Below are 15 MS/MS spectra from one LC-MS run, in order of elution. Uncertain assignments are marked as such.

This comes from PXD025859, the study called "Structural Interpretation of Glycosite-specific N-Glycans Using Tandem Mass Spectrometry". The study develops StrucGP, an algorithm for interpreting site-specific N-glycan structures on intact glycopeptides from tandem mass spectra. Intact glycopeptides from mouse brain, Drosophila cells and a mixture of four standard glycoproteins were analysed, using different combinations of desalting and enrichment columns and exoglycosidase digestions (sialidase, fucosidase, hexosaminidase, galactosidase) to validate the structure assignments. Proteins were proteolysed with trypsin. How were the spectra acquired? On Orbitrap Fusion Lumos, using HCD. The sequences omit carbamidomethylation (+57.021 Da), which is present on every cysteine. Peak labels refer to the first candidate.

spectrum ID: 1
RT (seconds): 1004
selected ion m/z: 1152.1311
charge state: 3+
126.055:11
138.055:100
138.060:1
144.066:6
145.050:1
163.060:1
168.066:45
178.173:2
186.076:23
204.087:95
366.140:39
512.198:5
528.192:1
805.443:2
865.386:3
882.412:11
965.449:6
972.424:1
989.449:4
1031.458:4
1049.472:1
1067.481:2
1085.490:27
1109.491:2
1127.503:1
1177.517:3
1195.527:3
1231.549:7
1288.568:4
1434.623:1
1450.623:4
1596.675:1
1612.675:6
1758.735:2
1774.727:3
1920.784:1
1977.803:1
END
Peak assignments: -
Ranking: no peptide assigned

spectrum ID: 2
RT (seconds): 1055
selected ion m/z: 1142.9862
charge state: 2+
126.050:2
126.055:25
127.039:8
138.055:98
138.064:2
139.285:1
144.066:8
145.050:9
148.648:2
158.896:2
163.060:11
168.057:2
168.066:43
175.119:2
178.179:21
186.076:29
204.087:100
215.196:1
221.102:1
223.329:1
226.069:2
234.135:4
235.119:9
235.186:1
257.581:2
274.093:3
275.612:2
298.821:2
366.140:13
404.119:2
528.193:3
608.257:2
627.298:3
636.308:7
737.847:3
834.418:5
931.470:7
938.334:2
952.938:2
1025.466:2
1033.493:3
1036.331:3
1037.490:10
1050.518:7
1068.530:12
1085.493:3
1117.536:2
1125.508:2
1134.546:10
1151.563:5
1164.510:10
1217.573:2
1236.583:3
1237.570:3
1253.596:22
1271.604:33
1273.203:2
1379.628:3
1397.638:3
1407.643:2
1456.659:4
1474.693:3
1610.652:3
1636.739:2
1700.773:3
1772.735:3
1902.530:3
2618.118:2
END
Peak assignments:
| m/z | ion |
|---|---|
| 834.418 | y(7) |
| 931.470 | y(8) |
| 235.119 | b(2) |
| 608.257 | b(5) |
| 138.055 | HexNAc fragment |
| 144.066 | HexNAc fragment |
| 168.066 | HexNAc-2H2O |
| 186.076 | HexNAc-H2O |
| 204.087 | HexNAc |
| 366.140 | HexHexNAc |
| 528.193 | Hex2HexNAc |
| 636.308 | Y1^2 |
| 737.847 | Y2^2 |
| 1068.530 | Y0 |
| 1271.604 | Y1 |
| 1474.693 | Y2 |
| 1636.739 | Y3 |
Ranking:
* HPNCVNVTK plus an N-glycan near 1216 Da; its composition is open | 0.90

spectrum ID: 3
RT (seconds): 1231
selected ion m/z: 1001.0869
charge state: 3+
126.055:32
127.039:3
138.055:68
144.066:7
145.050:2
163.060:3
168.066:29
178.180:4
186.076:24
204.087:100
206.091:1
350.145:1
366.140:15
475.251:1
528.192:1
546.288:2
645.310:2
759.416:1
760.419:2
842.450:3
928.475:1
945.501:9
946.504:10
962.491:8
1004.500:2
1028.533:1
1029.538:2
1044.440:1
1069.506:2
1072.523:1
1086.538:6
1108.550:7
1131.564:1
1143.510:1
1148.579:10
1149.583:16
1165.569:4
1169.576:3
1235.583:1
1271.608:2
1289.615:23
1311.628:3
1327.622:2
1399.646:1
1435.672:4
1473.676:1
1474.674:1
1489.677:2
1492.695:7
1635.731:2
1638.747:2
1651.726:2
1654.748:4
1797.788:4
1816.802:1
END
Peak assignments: -
Ranking: no reliable match

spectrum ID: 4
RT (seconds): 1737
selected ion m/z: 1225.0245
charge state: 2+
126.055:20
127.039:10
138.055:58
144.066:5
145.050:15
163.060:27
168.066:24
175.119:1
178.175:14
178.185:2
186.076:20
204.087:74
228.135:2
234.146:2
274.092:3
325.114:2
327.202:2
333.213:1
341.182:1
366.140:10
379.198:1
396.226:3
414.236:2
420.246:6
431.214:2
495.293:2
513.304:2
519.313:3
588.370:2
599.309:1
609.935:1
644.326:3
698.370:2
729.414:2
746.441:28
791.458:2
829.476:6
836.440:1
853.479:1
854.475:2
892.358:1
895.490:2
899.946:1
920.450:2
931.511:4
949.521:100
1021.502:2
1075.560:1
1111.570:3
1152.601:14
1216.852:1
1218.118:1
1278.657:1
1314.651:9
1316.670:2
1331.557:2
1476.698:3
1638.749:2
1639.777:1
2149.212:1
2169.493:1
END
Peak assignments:
| m/z | ion |
|---|---|
| 234.146 | y(2) |
| 333.213 | y(3) |
| 420.246 | y(4) |
| 519.313 | y(5) |
| 228.135 | b(2) |
| 327.202 | b(3) |
| 414.236 | b(4) |
| 513.304 | b(5) |
| 396.226 | b(4)-H2O |
| 495.293 | b(5)-H2O |
| 138.055 | HexNAc fragment |
| 144.066 | HexNAc fragment |
| 168.066 | HexNAc-2H2O |
| 186.076 | HexNAc-H2O |
| 204.087 | HexNAc |
| 366.140 | HexHexNAc |
| 746.441 | Y0 |
| 949.521 | Y1 |
| 1152.601 | Y2 |
| 1314.651 | Y3 |
| 1476.698 | Y4 |
| 1638.749 | Y5 |
Ranking:
* INVSVSK plus an N-glycan near 1703 Da; its composition is open | 0.90

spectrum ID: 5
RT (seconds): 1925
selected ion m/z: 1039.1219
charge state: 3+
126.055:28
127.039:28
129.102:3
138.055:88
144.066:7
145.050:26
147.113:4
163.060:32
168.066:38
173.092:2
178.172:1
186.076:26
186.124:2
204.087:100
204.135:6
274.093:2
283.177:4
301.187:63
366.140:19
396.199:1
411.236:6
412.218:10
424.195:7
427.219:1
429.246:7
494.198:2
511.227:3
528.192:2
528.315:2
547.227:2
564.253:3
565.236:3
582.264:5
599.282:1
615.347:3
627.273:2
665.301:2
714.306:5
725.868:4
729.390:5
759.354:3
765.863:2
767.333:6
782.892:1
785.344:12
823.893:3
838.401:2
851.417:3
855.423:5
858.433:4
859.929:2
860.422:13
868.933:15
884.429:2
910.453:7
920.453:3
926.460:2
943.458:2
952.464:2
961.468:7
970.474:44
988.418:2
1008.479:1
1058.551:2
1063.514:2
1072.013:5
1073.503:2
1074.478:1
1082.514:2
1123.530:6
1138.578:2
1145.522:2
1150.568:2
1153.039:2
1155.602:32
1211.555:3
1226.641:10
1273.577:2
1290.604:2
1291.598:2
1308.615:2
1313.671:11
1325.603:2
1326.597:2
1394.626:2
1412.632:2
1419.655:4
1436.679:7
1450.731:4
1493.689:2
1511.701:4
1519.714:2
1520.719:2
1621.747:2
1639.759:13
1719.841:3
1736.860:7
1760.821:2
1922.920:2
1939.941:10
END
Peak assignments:
| m/z | ion |
|---|---|
| 147.113 | y(1) |
| 204.135 | y(2) |
| 301.187 | y(3) |
| 429.246 | y(4) |
| 528.315 | y(5) |
| 615.347 | y(6) |
| 729.390 | y(7) |
| 858.433 | y(8) |
| 1058.551 | y(10) |
| 1155.602 | y(11) |
| 1226.641 | y(12) |
| 1313.671 | y(13) |
| 1450.731 | y(14) |
| 725.868 | y(14)^2 |
| 782.892 | y(15)^2 |
| 173.092 | b(2) |
| 424.195 | b(4) |
| 511.227 | b(5) |
| 582.264 | b(6) |
| 1008.479 | b(10) |
| 1308.615 | b(13) |
| 1436.679 | b(14) |
| 129.102 | y(1)-H2O |
| 186.124 | y(2)-H2O |
| 283.177 | y(3)-H2O |
| 411.236 | y(4)-H2O |
| 412.218 | y(4)-NH3 |
| 1138.578 | y(11)-NH3 |
| 494.198 | b(5)-NH3 |
| 564.253 | b(6)-H2O |
| 565.236 | b(6)-NH3 |
| 1290.604 | b(13)-H2O |
| 1291.598 | b(13)-NH3 |
| 1419.655 | b(14)-NH3 |
| 396.199 | a(4) |
| 138.055 | HexNAc fragment |
| 144.066 | HexNAc fragment |
| 168.066 | HexNAc-2H2O |
| 186.076 | HexNAc-H2O |
| 204.087 | HexNAc |
| 366.140 | HexHexNAc |
| 528.192 | Hex2HexNAc |
| 868.933 | Y0^2 |
| 970.474 | Y1^2 |
| 1072.013 | Y2^2 |
| 1153.039 | Y3^2 |
| 1736.860 | Y0 |
| 1939.941 | Y1 |
| 427.219 | internal PSLE |
Ranking:
* TAN[+1378.4757]HSAPSLENSVQPGK | 0.90

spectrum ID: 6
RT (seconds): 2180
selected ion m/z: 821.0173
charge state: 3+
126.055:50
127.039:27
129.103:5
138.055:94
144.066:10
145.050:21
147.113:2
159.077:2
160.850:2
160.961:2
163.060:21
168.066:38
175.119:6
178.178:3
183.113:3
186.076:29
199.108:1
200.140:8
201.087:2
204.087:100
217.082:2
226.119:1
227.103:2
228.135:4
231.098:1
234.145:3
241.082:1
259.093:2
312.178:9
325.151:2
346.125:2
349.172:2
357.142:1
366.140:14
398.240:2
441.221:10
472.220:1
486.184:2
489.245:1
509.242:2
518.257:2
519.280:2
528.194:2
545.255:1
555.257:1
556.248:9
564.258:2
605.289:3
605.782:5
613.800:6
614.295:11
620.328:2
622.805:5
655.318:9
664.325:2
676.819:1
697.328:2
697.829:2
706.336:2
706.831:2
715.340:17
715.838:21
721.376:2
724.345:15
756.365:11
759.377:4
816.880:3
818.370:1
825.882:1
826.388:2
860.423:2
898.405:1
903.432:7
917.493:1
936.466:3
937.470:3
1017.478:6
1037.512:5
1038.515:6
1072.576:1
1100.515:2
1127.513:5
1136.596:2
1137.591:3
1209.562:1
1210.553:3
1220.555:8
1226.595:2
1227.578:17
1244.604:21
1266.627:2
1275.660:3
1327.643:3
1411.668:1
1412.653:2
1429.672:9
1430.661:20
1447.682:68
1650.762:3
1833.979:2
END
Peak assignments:
| m/z | ion |
|---|---|
| 175.119 | y(1) |
| 312.178 | y(2) |
| 441.221 | y(3) |
| 556.248 | y(4) |
| 655.318 | y(5) |
| 756.365 | y(6) |
| 903.432 | y(7) |
| 1017.478 | y(8) |
| 509.242 | y(8)^2 |
| 228.135 | b(2) |
| 489.245 | b(4) |
| 325.151 | b(3)-NH3 |
| 472.220 | b(4)-NH3 |
| 200.140 | a(2) |
| 138.055 | HexNAc fragment |
| 144.066 | HexNAc fragment |
| 168.066 | HexNAc-2H2O |
| 186.076 | HexNAc-H2O |
| 204.087 | HexNAc |
| 366.140 | HexHexNAc |
| 528.194 | Hex2HexNAc |
| 622.805 | Y0^2 |
| 724.345 | Y1^2 |
| 825.882 | Y2^2 |
| 1244.604 | Y0 |
| 1447.682 | Y1 |
| 1650.762 | Y2 |
| 826.388 | Y2^2 M+1 |
Ranking:
* QVN[+1216.4229]FTVDEHR | 0.90

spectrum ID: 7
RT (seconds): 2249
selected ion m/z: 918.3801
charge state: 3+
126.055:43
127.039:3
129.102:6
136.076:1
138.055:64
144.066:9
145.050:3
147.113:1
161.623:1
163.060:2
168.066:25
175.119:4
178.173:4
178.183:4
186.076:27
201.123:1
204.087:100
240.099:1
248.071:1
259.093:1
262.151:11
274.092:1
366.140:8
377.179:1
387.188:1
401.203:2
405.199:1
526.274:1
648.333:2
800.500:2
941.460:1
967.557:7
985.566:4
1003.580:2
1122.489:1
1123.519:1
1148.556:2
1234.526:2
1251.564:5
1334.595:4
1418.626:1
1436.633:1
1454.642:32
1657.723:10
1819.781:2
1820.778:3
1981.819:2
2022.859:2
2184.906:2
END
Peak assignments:
| m/z | ion |
|---|---|
| 175.119 | y(1) |
| 262.151 | y(2) |
| 377.179 | y(3) |
| 648.333 | y(6) |
| 248.071 | b(2) |
| 138.055 | HexNAc fragment |
| 144.066 | HexNAc fragment |
| 168.066 | HexNAc-2H2O |
| 186.076 | HexNAc-H2O |
| 204.087 | HexNAc |
| 366.140 | HexHexNAc |
| 1251.564 | Y0 |
| 1454.642 | Y1 |
| 1657.723 | Y2 |
| 1819.781 | Y3 |
| 1981.819 | Y4 |
| 387.188 | internal SAID |
| 401.203 | internal ESAI |
| 1820.778 | Y3 M+1 |
Ranking:
* SCIN[+1501.5553]ESAIDSR | 0.90

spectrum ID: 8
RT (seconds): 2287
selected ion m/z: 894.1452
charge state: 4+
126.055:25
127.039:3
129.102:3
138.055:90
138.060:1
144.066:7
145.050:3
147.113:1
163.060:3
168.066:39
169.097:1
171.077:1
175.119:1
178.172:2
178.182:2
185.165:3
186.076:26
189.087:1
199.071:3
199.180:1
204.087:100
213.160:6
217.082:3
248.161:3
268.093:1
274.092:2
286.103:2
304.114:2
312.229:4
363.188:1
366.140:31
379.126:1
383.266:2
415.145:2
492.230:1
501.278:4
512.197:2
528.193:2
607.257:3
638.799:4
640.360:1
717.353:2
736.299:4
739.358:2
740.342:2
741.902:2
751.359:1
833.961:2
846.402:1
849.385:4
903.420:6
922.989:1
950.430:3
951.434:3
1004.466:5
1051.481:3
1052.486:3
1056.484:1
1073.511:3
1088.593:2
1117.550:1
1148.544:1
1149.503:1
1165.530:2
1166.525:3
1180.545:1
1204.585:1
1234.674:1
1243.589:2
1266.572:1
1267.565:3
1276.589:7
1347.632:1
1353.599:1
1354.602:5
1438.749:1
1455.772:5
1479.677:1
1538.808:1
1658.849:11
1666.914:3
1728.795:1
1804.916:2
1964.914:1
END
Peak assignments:
| m/z | ion |
|---|---|
| 147.113 | y(1) |
| 248.161 | y(2) |
| 1073.511 | y(10) |
| 213.160 | b(2) |
| 312.229 | b(3) |
| 383.266 | b(4) |
| 129.102 | y(1)-H2O |
| 1056.484 | y(10)-NH3 |
| 185.165 | a(2) |
| 138.055 | HexNAc fragment |
| 144.066 | HexNAc fragment |
| 168.066 | HexNAc-2H2O |
| 186.076 | HexNAc-H2O |
| 204.087 | HexNAc |
| 366.140 | HexHexNAc |
| 512.197 | HexHexNAcFuc |
| 528.193 | Hex2HexNAc |
| 1455.772 | Y0 |
| 1658.849 | Y1 |
| 1804.916 | Y1+Fuc |
| 169.097 | internal AP |
| 189.087 | internal SE-CO |
| 199.071 | internal SE-H2O |
| 217.082 | internal SE |
Ranking:
* VLVAPPSEEANTTK, glycosylated (about 2118 Da of glycan, composition uncertain) | 0.90

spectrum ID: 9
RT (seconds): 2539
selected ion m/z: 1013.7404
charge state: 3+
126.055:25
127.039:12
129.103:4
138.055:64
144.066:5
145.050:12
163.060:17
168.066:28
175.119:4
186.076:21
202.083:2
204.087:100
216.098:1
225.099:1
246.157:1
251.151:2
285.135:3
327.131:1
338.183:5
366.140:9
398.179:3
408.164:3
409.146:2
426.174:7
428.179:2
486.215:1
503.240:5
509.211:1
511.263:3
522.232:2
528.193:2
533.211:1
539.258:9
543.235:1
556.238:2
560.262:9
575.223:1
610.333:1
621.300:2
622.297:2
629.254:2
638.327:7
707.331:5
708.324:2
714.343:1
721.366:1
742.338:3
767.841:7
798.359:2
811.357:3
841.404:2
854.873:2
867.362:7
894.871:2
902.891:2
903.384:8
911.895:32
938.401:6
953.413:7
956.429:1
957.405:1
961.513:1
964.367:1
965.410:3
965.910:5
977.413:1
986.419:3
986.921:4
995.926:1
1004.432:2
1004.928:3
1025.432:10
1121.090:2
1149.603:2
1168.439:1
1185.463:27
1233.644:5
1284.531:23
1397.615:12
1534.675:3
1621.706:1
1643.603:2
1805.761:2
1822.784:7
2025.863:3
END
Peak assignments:
| m/z | ion |
|---|---|
| 175.119 | y(1) |
| 246.157 | y(2) |
| 503.240 | y(4) |
| 560.262 | y(5) |
| 707.331 | y(6) |
| 867.362 | y(7) |
| 938.401 | y(8) |
| 1025.432 | y(9) |
| 1185.463 | y(10) |
| 1284.531 | y(11) |
| 1397.615 | y(12) |
| 1534.675 | y(13) |
| 767.841 | y(13)^2 |
| 1621.706 | y(14) |
| 811.357 | y(14)^2 |
| 854.873 | y(15)^2 |
| 202.083 | b(2) |
| 426.174 | b(4) |
| 539.258 | b(5) |
| 638.327 | b(6) |
| 798.359 | b(7) |
| 956.429 | b(9) |
| 486.215 | y(4)-NH3 |
| 543.235 | y(5)-NH3 |
| 1168.439 | y(10)-NH3 |
| 408.164 | b(4)-H2O |
| 409.146 | b(4)-NH3 |
| 522.232 | b(5)-NH3 |
| 621.300 | b(6)-NH3 |
| 398.179 | a(4) |
| 511.263 | a(5) |
| 610.333 | a(6) |
| 138.055 | HexNAc fragment |
| 144.066 | HexNAc fragment |
| 168.066 | HexNAc-2H2O |
| 186.076 | HexNAc-H2O |
| 204.087 | HexNAc |
| 366.140 | HexHexNAc |
| 528.193 | Hex2HexNAc |
| 911.895 | Y0^2 |
| 1822.784 | Y0 |
| 2025.863 | Y1 |
| 225.099 | internal SH |
| 251.151 | internal HL |
| 338.183 | internal SHL |
Ranking:
* N[+1216.4229]SSHLVCSACFGPCAR | 0.90

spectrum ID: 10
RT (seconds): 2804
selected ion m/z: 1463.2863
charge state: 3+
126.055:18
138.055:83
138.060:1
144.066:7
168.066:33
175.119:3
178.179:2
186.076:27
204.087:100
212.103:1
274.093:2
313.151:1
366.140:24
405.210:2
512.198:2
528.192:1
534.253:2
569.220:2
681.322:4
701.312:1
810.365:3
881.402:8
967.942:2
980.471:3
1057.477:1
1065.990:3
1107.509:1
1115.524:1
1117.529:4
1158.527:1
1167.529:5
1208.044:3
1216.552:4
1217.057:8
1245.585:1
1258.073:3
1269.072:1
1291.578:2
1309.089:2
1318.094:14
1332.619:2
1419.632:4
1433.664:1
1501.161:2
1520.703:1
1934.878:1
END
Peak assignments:
| m/z | ion |
|---|---|
| 175.119 | y(1) |
| 405.210 | y(3) |
| 534.253 | y(4) |
| 681.322 | y(5) |
| 810.365 | y(6) |
| 881.402 | y(7) |
| 980.471 | y(8) |
| 1117.529 | y(9) |
| 1245.585 | y(10) |
| 1332.619 | y(11) |
| 1433.664 | y(12) |
| 1520.703 | y(13) |
| 1065.990 | y(19)^2 |
| 1115.524 | y(20)^2 |
| 701.312 | b(7) |
| 1057.477 | y(19)-NH3^2 |
| 138.055 | HexNAc fragment |
| 144.066 | HexNAc fragment |
| 168.066 | HexNAc-2H2O |
| 186.076 | HexNAc-H2O |
| 204.087 | HexNAc |
| 366.140 | HexHexNAc |
| 512.198 | HexHexNAcFuc |
| 528.192 | Hex2HexNAc |
| 1216.552 | Y0^2 |
| 1318.094 | Y1^2 |
| 1419.632 | Y2^2 |
| 212.103 | internal PN |
| 313.151 | internal PNT |
| 1217.057 | Y0^2 M+1 |
Ranking:
* SDVPNTSPNSTSQHVAEFETER with an N-glycan of about 1956 Da, composition not settled | 0.90

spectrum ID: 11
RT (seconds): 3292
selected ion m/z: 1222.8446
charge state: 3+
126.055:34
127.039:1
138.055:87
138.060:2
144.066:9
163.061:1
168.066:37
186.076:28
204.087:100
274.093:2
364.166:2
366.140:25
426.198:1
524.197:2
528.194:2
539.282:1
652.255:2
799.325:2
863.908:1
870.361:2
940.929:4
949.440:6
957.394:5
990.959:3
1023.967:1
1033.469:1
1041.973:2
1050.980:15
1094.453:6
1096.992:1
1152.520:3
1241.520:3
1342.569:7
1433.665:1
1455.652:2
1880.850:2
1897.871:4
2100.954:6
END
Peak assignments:
| m/z | ion |
|---|---|
| 364.166 | y(3) |
| 524.197 | y(4) |
| 652.255 | y(5) |
| 799.325 | y(6) |
| 870.361 | y(7) |
| 957.394 | y(8) |
| 1094.453 | y(9) |
| 1241.520 | y(10) |
| 1342.569 | y(11) |
| 1455.652 | y(12) |
| 863.908 | y(15)^2 |
| 426.198 | b(5)-NH3 |
| 539.282 | b(6)-NH3 |
| 138.055 | HexNAc fragment |
| 144.066 | HexNAc fragment |
| 168.066 | HexNAc-2H2O |
| 186.076 | HexNAc-H2O |
| 204.087 | HexNAc |
| 366.140 | HexHexNAc |
| 528.194 | Hex2HexNAc |
| 949.440 | Y0^2 |
| 1050.980 | Y1^2 |
| 1152.520 | Y2^2 |
| 1897.871 | Y0 |
| 2100.954 | Y1 |
Ranking:
* GNGTLITFHSAFQCCGK carrying about 1769 Da of N-glycan of unsettled composition | 0.90

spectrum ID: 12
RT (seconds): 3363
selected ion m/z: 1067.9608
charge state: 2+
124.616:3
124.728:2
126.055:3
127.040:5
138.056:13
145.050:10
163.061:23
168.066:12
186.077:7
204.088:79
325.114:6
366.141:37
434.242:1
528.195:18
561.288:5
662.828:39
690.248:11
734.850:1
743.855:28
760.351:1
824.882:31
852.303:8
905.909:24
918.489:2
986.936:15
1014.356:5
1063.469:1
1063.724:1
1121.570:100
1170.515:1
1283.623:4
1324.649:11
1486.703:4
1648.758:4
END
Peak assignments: -
Ranking: no confident match

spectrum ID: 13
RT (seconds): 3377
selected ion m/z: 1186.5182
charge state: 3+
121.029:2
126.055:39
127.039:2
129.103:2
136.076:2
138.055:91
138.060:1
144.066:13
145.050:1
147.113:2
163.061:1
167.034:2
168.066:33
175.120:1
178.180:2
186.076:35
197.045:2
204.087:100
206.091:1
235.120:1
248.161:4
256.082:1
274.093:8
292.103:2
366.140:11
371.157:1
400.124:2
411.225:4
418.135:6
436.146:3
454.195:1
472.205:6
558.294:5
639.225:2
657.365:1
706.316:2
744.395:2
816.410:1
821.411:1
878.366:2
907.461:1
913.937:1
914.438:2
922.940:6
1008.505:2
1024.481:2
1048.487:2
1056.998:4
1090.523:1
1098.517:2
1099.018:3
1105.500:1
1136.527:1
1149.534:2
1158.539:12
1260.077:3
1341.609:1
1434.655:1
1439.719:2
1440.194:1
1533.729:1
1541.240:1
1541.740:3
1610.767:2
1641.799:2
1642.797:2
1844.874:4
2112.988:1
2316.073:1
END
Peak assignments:
| m/z | ion |
|---|---|
| 147.113 | y(1) |
| 248.161 | y(2) |
| 411.225 | y(3) |
| 558.294 | y(4) |
| 657.365 | y(5) |
| 744.395 | y(6) |
| 907.461 | y(7) |
| 1008.505 | y(8) |
| 1641.799 | y(14) |
| 472.205 | b(5) |
| 706.316 | b(7) |
| 878.366 | b(9) |
| 1105.500 | b(11) |
| 129.103 | y(1)-H2O |
| 454.195 | b(5)-H2O |
| 138.055 | HexNAc fragment |
| 144.066 | HexNAc fragment |
| 168.066 | HexNAc-2H2O |
| 186.076 | HexNAc-H2O |
| 204.087 | HexNAc |
| 366.140 | HexHexNAc |
| 1056.998 | Y0^2 |
| 1158.539 | Y1^2 |
| 1260.077 | Y2^2 |
| 2112.988 | Y0 |
| 2316.073 | Y1 |
| 235.120 | internal PH |
| 371.157 | internal PASD |
| 136.076 | imm(Y) |
| 1642.797 | y(14) M+1 |
Ranking:
* TPASDPHGDNLTYSVFYTK, glycosylated (about 1445 Da of glycan, composition uncertain) | 0.90

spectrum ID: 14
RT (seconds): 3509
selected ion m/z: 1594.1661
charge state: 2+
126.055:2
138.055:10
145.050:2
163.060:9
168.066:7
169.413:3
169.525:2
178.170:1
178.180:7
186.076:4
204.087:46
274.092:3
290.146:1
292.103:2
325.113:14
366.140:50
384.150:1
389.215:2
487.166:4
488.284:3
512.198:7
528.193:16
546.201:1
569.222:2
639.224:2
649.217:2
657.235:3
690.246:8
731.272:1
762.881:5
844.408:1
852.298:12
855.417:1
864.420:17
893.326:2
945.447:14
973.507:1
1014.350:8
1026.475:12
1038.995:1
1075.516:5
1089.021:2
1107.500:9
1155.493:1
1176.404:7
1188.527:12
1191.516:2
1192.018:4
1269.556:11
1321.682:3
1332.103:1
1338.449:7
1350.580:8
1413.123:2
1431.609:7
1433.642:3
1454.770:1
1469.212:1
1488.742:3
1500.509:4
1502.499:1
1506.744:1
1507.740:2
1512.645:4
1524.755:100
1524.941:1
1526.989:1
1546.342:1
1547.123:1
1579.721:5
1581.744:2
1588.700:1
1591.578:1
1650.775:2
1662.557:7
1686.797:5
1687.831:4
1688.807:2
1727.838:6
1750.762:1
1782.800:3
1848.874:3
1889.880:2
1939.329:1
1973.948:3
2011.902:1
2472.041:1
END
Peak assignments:
| m/z | ion |
|---|---|
| 290.146 | y(2) |
| 389.215 | y(3) |
| 488.284 | y(4) |
| 138.055 | HexNAc fragment |
| 168.066 | HexNAc-2H2O |
| 186.076 | HexNAc-H2O |
| 204.087 | HexNAc |
| 366.140 | HexHexNAc |
| 528.193 | Hex2HexNAc |
| 762.881 | Y1^2 |
| 864.420 | Y2^2 |
| 945.447 | Y3^2 |
| 1026.475 | Y4^2 |
| 1107.500 | Y5^2 |
| 1321.682 | Y0 |
| 1524.755 | Y1 |
| 1727.838 | Y2 |
| 1889.880 | Y3 |
Ranking:
* DVNYTQIVVDR with an N-glycan of about 1865 Da, composition not settled, taking the precursor as the M+1 isotope peak | 0.90

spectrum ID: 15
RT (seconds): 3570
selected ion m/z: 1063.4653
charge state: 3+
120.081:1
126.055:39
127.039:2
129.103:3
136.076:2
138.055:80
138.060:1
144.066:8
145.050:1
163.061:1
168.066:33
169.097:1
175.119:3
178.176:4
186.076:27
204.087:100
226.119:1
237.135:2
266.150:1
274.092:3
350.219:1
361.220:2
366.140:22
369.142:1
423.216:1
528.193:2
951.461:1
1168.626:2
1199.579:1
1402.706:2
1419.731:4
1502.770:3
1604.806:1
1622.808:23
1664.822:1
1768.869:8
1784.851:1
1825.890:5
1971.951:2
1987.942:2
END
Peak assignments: -
Ranking: unknown